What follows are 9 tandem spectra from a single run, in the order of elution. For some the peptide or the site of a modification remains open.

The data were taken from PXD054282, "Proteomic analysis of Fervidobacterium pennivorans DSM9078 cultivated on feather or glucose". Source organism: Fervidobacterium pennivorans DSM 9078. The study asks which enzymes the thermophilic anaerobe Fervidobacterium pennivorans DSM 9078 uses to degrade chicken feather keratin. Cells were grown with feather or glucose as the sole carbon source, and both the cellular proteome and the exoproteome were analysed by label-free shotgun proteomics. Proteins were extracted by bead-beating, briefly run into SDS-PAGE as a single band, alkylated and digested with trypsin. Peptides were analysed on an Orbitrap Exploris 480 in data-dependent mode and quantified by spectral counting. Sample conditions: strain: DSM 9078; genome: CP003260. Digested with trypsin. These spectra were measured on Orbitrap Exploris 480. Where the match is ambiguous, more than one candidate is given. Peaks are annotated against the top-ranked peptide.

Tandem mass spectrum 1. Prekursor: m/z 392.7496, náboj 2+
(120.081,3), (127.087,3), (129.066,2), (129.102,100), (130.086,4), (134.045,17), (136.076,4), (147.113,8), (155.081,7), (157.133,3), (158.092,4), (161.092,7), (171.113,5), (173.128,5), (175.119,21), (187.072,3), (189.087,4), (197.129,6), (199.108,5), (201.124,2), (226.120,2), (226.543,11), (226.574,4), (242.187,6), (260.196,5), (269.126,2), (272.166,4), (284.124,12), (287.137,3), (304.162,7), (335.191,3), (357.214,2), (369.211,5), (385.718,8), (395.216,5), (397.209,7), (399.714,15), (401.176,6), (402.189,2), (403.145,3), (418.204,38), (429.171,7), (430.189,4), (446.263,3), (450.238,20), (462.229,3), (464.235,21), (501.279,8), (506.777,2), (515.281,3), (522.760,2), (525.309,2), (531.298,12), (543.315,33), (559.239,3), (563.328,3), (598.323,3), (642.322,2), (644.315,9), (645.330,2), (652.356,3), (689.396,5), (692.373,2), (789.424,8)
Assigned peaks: 129.102 [y1-H2O+]; 130.086 [y1-NH3+]; 147.113 [y1+]; 242.187 [b2+]; 260.196 [y2+]; 272.166 [y5++]; 446.263 [y4+]; 525.309 [b5+]; 543.315 [y5+]
Call: IKPGEIK
ID confidence: 25%

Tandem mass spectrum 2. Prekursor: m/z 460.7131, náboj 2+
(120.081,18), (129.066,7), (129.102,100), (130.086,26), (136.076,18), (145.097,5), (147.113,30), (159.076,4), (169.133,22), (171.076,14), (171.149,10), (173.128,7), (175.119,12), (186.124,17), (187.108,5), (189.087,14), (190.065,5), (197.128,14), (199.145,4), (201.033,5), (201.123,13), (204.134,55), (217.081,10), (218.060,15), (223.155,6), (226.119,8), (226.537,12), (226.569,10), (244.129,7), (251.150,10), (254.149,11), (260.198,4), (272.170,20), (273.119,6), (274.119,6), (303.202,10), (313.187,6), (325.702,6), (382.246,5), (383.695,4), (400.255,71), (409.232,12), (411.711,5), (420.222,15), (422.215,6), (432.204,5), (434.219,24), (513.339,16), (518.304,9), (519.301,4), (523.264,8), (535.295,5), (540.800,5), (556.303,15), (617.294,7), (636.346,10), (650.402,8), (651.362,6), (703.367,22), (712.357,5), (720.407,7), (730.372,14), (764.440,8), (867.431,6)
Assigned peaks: 120.081 [immonium F]; 175.119 [y1+]; 190.065 [a2+]; 218.060 [b2+]; 272.170 [y2+]; 409.232 [y3+]; 432.204 [y6++]; 556.303 [y4+]; 703.367 [y5+]
Call: GC[+57.0215]FFHPR
ID confidence: 90%
Modified residues: carbamidomethylation on C2 | Theoretical neutral mass: 919.4123 Da | Matched intensity: 14% | Cleavages seen: 6 of 6 | Cleavage: one end was not made by the enzyme

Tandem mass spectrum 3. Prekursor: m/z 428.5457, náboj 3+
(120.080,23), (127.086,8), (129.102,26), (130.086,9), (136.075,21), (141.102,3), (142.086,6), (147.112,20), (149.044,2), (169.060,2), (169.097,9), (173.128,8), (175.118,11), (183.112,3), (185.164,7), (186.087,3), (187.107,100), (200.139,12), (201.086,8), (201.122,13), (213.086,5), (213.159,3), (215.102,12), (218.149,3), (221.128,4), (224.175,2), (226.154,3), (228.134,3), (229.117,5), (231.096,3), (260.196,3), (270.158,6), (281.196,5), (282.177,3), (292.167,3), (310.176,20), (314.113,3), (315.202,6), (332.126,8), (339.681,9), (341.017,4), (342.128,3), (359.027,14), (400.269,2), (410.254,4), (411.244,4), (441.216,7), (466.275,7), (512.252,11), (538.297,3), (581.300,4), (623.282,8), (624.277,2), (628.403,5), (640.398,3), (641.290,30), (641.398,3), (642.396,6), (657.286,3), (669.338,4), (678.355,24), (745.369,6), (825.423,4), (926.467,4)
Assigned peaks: 120.080 [immonium F]; 136.075 [immonium Y]; 175.118 [y1+]; 201.122 [a2+]; 229.117 [b2+]; 339.681 [y5++]; 466.275 [y3+]; 581.300 [y4+]; 678.355 [y5+]; 825.423 [y6+]; 926.467 [y7+]
Call: VEETFPDYKR
ID confidence: 95%
Modified residues: none | Theoretical neutral mass: 1282.6194 Da | Matched intensity: 22% | Cleavages seen: 7 of 9 | Cleavage: one end was not made by the enzyme

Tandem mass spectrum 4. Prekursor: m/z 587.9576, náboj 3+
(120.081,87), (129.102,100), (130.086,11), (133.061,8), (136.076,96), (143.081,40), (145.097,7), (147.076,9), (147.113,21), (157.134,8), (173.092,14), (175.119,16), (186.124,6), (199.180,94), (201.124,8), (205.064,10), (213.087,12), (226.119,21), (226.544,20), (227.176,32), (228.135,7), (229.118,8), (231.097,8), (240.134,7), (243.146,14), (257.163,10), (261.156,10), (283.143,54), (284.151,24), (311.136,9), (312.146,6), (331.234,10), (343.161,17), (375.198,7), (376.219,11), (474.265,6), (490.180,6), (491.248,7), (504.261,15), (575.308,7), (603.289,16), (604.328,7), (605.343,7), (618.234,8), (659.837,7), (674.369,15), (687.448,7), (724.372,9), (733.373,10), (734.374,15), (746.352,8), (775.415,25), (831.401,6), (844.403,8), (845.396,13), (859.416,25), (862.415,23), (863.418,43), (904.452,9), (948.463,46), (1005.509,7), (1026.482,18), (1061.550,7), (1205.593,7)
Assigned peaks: 133.061 [y1+]; 136.076 [immonium Y]; 143.081 [b2+]; 243.146 [y2-H2O+]; 261.156 [y2+]; 375.198 [y3+]; 474.265 [y4+]; 575.308 [y5+]; 603.289 [y10++]; 659.837 [y11++]; 1205.593 [y10+]
Call: AAETALGYC[+57.0215]HITVNKN
ID confidence: 95%
Modified residues: carbamidomethylation on C9 | Theoretical neutral mass: 1760.8516 Da | Matched intensity: 18% | Cleavages seen: 8 of 15 | Cleavage: one end was not made by the enzyme

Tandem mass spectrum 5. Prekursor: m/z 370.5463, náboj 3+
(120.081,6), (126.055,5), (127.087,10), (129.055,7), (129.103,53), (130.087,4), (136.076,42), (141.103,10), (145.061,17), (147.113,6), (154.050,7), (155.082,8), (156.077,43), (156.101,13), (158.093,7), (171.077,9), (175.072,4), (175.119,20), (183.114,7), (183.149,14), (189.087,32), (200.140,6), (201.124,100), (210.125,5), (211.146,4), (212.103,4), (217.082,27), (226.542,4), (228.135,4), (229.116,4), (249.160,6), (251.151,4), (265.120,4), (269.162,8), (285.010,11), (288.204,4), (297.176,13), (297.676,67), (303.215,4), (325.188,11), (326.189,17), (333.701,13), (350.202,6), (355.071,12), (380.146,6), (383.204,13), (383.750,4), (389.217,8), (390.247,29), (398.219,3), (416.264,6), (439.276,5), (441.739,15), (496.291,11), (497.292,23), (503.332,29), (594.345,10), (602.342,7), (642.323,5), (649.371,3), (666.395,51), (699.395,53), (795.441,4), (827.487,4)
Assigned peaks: 158.093 [y1-NH3+]; 175.119 [y1+]; 212.103 [b2+]; 288.204 [y2+]; 350.202 [y5++]; 416.264 [y3+]; 602.342 [y4+]; 699.395 [y5+]; 827.487 [y6+]
Call: PNAKPWQIR
ID confidence: 90%
Modified residues: none | Theoretical neutral mass: 1108.6142 Da | Matched intensity: 12% | Cleavages seen: 7 of 8 | Cleavage: one end was not made by the enzyme

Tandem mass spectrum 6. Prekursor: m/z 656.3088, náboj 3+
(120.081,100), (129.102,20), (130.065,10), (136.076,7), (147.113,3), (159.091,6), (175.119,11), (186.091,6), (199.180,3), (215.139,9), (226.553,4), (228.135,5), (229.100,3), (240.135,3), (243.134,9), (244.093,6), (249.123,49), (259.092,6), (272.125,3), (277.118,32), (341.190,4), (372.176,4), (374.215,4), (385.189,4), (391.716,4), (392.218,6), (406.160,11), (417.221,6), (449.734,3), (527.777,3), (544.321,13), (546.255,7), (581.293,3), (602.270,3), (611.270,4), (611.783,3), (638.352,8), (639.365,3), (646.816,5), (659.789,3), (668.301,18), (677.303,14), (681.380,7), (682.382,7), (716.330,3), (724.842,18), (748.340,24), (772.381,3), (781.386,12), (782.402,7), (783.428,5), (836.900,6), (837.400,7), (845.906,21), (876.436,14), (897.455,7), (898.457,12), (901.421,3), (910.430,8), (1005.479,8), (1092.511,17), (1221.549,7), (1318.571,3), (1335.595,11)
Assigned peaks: 120.081 [immonium F]; 175.119 [y1+]; 215.139 [int(EL-CO)]; 228.135 [int(LN)]; 243.134 [int(EL)]; 244.093 [int(NE)]; 249.123 [a2+]; 259.092 [int(EE)]; 277.118 [b2+]; 372.176 [int(EEL)]; 406.160 [b3+]; 417.221 [y3+]; 602.270 [y10-H2O++]; 659.789 [y11-NH3++]; 668.301 [y11++]; 677.303 [y5+]; 716.330 [y12-NH3++]; 724.842 [y12++]; 748.340 [y6+]; 772.381 [y13-H2O++]; 781.386 [y13++]; 836.900 [y14-H2O++]; 837.400 [y14-NH3++]; 845.906 [y14++]; 876.436 [y7+]; 901.421 [y15-H2O++]; 910.430 [y15++]; 1005.479 [y8+]; 1092.511 [y9+]; 1221.549 [y10+]; 1318.571 [y11-NH3+]; 1335.595 [y11+]
Call: FEELLNESEKAMEQNR
ID confidence: 99%
Modified residues: none | Theoretical neutral mass: 1965.9102 Da | Matched intensity: 71% | Cleavages seen: 13 of 15 | Cleavage: one end was not made by the enzyme

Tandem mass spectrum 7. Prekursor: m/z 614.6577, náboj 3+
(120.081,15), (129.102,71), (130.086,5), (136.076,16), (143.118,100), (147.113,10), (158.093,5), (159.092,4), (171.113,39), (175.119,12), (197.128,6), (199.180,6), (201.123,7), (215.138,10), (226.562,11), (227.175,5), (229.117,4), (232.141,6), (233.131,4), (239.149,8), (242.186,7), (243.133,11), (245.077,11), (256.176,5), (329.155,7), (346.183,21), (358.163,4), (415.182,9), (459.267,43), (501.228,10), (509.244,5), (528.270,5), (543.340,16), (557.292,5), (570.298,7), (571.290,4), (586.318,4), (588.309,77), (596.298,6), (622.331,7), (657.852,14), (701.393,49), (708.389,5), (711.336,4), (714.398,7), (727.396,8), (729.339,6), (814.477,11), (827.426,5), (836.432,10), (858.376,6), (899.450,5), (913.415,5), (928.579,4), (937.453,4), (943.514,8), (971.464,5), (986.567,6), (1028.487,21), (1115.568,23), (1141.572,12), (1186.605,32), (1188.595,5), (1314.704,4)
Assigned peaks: 143.118 [a2+]; 158.093 [y1-NH3+]; 171.113 [b2+]; 175.119 [y1+]; 199.180 [int(LL-CO)]; 201.123 [int(VE-CO)]; 215.138 [int(EL-CO)]; 227.175 [int(LL)]; 229.117 [int(VE)]; 232.141 [y2+]; 242.186 [int(IK)]; 243.133 [int(EL)]; 245.077 [int(ED)]; 329.155 [y3-NH3+]; 346.183 [y3+]; 358.163 [int(EDI)]; 415.182 [b4+]; 459.267 [y4+]; 528.270 [b5+]; 570.298 [y5-H2O+]; 571.290 [b11++]; 588.309 [y5+]; 657.852 [y12++]; 701.393 [y6+]; 714.398 [y13++]; 727.396 [b7+]; 814.477 [y7+]; 827.426 [y15-H2O++]; 836.432 [y15++]; 899.450 [b9+]; 943.514 [y8+]; 1028.487 [b10+]; 1115.568 [y10+]; 1141.572 [b11+]; 1186.605 [y11+]; 1314.704 [y12+]
Call: AVEDIKAGDELLEINGR
ID confidence: 99%
Modified residues: none | Theoretical neutral mass: 1840.9531 Da | Matched intensity: 70% | Cleavages seen: 13 of 16 | Cleavage: one end was not made by the enzyme

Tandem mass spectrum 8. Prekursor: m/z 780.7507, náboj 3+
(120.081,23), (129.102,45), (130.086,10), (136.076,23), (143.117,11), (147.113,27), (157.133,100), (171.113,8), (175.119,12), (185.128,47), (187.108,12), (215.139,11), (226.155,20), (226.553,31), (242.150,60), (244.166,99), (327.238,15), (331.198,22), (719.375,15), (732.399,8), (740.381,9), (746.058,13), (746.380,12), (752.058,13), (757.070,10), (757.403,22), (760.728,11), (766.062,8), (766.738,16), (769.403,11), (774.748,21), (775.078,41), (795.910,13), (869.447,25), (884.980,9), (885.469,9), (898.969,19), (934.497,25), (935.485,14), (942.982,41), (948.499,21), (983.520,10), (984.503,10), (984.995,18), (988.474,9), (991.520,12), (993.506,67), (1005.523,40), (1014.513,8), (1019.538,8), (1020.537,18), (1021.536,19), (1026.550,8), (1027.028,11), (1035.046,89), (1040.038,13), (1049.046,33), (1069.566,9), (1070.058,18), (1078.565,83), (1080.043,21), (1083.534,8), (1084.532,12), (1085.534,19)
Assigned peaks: 120.081 [immonium F]; 129.102 [y1-H2O+]; 130.086 [y1-NH3+]; 143.117 [int(LG-CO)]; 147.113 [y1+]; 157.133 [a2+]; 171.113 [int(LG)]; 185.128 [b2+]; 215.139 [int(LT)]; 226.155 [y2-H2O+]; 242.150 [b3+]; 244.166 [y2+]; 331.198 [y3+]; 719.375 [y20+++]; 757.070 [y21+++]; 757.403 [y21+++ 13C]; 774.748 [precursor-H2O+++]; 775.078 [precursor-NH3+++]; 795.910 [y15++]; 869.447 [y16++]; 898.969 [b17++]; 942.982 [y17++]; 948.499 [b18++]; 984.503 [y18-H2O++]; 984.995 [y18-NH3++]; 988.474 [b9+]; 993.506 [y18++]; 1005.523 [b19++]; 1040.038 [b20-H2O++]; 1049.046 [b20++]; 1078.565 [y20++]
Call: ALGLTFFSERPGNVLTAVNSPK, carrying a sodium ion in place of a proton (+21.982 Da) at an undetermined site
ID confidence: 90%

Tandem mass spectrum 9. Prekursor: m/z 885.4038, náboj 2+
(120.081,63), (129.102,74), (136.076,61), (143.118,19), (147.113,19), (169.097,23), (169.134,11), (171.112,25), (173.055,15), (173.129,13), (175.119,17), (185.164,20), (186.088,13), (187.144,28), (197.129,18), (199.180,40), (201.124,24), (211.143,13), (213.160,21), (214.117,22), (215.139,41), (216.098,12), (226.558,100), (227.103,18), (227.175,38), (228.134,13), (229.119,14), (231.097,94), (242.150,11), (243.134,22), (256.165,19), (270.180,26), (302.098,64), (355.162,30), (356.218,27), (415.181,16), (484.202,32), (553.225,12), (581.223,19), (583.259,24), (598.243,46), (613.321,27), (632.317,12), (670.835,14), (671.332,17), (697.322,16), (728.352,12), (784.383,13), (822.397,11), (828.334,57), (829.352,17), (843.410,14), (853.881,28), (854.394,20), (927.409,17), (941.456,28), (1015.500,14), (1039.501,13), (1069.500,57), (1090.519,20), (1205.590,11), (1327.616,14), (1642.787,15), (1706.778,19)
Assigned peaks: 120.081 [immonium F]; 136.076 [immonium Y]; 231.097 [y2+]; 583.259 [b5+]; 828.334 [y7+]; 843.410 [b7+]; 927.409 [y8+]
Call: GFTNYFIVPEQENPD
ID confidence: 40%